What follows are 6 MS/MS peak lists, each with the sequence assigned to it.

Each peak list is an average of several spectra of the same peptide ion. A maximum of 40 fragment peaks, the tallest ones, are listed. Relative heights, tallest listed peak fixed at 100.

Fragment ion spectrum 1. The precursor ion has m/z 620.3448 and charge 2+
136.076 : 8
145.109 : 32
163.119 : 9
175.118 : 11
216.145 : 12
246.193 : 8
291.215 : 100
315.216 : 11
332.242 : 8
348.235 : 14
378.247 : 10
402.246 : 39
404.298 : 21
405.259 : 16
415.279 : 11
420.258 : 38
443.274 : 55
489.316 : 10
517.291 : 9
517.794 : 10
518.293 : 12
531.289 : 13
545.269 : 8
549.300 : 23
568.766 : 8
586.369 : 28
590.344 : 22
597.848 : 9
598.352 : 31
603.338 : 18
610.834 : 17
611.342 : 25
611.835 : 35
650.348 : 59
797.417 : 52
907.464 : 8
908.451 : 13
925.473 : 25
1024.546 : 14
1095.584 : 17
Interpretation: (itraq4)-AVQFTEEK(itraq4)
Conf.: confident, 99%
Calculated mass: 1238.6750 Da
Peaks accounted for: 291.215 = y1, 420.258 = y2, 549.300 = y3, 650.348 = y4, 797.417 = y5, 925.473 = y6, 1024.546 = y7, 216.145 = b1, 315.216 = b2, 443.274 = b3, 590.344 = b4, 402.246 = y2-H2O, 531.289 = y3-H2O, 907.464 = y6-H2O, 908.451 = y6-NH3, 415.279 = a3, 611.342 = parent-H2O++, 611.835 = parent-NH3++, 145.109 = cleaved tag

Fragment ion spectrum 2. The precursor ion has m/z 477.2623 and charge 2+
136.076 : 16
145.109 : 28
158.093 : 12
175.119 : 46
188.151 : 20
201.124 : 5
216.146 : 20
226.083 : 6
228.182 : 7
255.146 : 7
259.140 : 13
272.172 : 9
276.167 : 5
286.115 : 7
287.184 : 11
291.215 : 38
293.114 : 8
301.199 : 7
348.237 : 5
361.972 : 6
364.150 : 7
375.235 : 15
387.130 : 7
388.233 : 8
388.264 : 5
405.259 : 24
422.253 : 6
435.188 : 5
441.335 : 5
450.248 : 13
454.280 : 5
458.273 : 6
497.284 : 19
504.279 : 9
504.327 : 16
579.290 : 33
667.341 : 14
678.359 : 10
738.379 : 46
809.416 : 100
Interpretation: (itraq4)-AAYEVTR
Conf.: confident, 99%
Calculated mass: 952.5100 Da
Peaks accounted for: 175.119 = y1, 276.167 = y2, 375.235 = y3, 504.279 = y4, 667.341 = y5, 738.379 = y6, 216.146 = b1, 287.184 = b2, 450.248 = b3, 579.290 = b4, 678.359 = b5, 158.093 = y1-NH3, 259.140 = y2-NH3, 188.151 = a1, 422.253 = a3, 201.124 = internal VT, 293.114 = internal YE, 364.150 = internal AYE, 136.076 = immonium Y, 145.109 = cleaved tag

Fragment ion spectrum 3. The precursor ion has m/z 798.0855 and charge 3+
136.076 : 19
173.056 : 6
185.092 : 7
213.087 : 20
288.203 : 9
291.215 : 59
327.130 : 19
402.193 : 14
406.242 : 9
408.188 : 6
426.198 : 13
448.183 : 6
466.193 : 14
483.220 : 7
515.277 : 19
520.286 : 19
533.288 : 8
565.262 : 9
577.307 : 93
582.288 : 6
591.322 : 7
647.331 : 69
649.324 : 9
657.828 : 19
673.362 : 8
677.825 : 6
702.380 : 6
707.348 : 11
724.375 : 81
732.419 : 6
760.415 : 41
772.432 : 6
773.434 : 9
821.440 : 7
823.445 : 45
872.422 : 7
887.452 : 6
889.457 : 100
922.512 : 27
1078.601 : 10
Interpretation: (itraq4)-GMSLNLEPDNVGVVVFGNDK(itraq4)
Conf.: confident, 99%
Calculated mass: 2391.2348 Da
Peaks accounted for: 291.215 = y1, 406.242 = y2, 520.286 = y3, 577.307 = y4, 724.375 = y5, 823.445 = y6, 922.512 = y7, 1078.601 = y9, 533.288 = b4, 647.331 = b5, 760.415 = b6, 889.457 = b7, 707.348 = y5-NH3, 402.193 = b3-H2O, 515.277 = b4-H2O, 872.422 = b7-NH3, 732.419 = a6, 185.092 = internal PD-CO, 213.087 = internal PD, 327.130 = internal PDN, 426.198 = internal PDNV, 483.220 = internal PDNVG, 582.288 = internal PDNVGV

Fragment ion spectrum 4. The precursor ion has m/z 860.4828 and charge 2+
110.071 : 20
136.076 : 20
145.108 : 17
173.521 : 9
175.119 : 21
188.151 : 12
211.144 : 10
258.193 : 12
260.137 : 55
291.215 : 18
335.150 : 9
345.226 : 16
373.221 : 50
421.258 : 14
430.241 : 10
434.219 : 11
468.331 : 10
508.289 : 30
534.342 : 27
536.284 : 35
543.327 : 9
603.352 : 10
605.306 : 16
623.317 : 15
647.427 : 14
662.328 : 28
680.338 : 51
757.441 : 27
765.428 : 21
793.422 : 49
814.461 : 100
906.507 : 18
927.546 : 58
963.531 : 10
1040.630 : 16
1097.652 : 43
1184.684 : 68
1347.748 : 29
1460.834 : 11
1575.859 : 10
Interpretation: (itraq4)-DLYSGLIGPLIVC(cam)R
Conf.: confident, 99%
Calculated mass: 1718.9511 Da
Peaks accounted for: 175.119 = y1, 335.150 = y2, 434.219 = y3, 757.441 = y6, 814.461 = y7, 927.546 = y8, 1040.630 = y9, 1097.652 = y10, 1184.684 = y11, 1347.748 = y12, 1460.834 = y13, 260.137 = b1, 373.221 = b2, 536.284 = b3, 623.317 = b4, 680.338 = b5, 793.422 = b6, 906.507 = b7, 963.531 = b8, 605.306 = b4-H2O, 662.328 = b5-H2O, 345.226 = a2, 508.289 = a3, 765.428 = a6, 211.144 = internal PL, 136.076 = immonium Y, 145.108 = cleaved tag

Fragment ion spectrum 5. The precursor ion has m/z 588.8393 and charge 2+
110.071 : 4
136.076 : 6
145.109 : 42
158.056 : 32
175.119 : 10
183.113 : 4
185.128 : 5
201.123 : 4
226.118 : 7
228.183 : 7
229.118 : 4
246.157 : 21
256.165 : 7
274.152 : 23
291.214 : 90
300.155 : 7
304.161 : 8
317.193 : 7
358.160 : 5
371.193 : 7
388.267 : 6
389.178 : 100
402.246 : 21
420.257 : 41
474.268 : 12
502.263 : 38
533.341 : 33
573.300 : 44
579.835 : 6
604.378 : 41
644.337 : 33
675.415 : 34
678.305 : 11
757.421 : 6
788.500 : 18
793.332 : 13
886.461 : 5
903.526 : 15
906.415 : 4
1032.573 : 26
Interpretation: (itraq4)-EDLAALEK(itraq4)
Conf.: confident, 99%
Calculated mass: 1175.6641 Da
Peaks accounted for: 291.214 = y1, 420.257 = y2, 533.341 = y3, 604.378 = y4, 675.415 = y5, 788.500 = y6, 903.526 = y7, 274.152 = b1, 389.178 = b2, 502.263 = b3, 573.300 = b4, 644.337 = b5, 757.421 = b6, 886.461 = b7, 402.246 = y2-H2O, 246.157 = a1, 474.268 = a3, 579.835 = parent-H2O++, 185.128 = internal LA, 201.123 = internal DL-CO, 229.118 = internal DL, 256.165 = internal LAA, 300.155 = internal DLA, 371.193 = internal DLAA, 145.109 = cleaved tag

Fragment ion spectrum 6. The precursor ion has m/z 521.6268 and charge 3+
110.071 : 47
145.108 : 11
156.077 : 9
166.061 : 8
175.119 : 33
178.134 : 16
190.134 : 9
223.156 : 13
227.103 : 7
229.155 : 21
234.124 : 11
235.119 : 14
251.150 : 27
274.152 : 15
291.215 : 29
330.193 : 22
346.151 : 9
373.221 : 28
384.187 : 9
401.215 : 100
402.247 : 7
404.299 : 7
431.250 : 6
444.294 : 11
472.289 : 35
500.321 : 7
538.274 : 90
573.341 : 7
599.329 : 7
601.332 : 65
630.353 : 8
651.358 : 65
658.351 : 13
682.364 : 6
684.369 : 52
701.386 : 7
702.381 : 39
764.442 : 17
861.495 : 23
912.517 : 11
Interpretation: (itraq4)-EVVETPLLHPER
Conf.: confident, 99%
Calculated mass: 1561.8586 Da
Peaks accounted for: 175.119 = y1, 401.215 = y3, 538.274 = y4, 651.358 = y5, 764.442 = y6, 861.495 = y7, 431.250 = y7++, 274.152 = b1, 373.221 = b2, 472.289 = b3, 601.332 = b4, 702.381 = b5, 912.517 = b7, 384.187 = y3-NH3, 684.369 = b5-H2O, 444.294 = a3, 573.341 = a4, 223.156 = internal LH-CO, 227.103 = internal PE, 235.119 = internal HP, 251.150 = internal LH, 110.071 = immonium H, 145.108 = cleaved tag

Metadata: Sample species: Plasmodium falciparum. Fragmentation used: HCD.